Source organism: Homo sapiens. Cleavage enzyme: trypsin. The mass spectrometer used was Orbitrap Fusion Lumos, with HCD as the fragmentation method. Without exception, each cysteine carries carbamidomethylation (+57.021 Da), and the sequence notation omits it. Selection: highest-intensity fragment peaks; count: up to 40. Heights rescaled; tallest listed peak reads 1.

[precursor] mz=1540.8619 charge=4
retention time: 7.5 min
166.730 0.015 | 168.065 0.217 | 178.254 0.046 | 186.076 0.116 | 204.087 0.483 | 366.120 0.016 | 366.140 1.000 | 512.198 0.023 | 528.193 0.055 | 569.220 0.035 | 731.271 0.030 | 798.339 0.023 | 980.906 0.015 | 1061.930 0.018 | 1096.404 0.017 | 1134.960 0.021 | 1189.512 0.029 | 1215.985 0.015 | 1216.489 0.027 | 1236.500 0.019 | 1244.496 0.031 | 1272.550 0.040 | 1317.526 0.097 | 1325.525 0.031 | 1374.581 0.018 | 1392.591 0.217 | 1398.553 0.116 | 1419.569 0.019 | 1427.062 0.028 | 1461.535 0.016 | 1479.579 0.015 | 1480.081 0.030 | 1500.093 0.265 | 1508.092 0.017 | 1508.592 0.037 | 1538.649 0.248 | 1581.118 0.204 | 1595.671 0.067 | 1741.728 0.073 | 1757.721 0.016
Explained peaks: none made
Peptide: no confident match